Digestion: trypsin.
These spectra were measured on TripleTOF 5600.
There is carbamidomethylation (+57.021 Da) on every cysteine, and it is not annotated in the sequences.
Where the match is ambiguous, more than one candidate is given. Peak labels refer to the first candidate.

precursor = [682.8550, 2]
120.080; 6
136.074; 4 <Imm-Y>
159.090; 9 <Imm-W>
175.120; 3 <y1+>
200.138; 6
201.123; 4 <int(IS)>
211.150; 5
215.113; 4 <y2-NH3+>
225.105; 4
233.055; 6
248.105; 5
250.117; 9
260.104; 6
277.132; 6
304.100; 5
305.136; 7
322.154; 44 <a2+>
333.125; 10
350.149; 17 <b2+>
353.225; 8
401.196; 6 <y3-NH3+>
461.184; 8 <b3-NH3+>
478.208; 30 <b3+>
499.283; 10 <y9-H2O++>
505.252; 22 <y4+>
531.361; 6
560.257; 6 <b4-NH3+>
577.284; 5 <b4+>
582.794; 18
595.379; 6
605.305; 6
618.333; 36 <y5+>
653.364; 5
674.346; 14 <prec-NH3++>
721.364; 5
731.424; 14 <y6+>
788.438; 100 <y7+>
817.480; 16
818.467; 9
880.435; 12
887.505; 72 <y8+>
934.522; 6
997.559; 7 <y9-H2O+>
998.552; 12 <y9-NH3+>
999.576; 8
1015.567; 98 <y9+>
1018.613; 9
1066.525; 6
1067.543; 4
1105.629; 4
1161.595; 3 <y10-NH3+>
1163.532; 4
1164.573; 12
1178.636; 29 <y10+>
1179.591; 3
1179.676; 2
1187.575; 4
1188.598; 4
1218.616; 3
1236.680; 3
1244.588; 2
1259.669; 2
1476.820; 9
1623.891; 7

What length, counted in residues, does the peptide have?
The peptide is 11 residues long.

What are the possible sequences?
1. WYQVGIISWGR (strong)

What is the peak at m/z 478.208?
What appears at m/z 478.208 is b3+, namely the first 3 residues (WYQ), charge 1+.

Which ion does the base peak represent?
m/z 788.438 is identified as y7+, representing the last 7 residues (GIISWGR), charge 1+.

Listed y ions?
y1, y4, y5, y6, y7, y8, y9 and y10.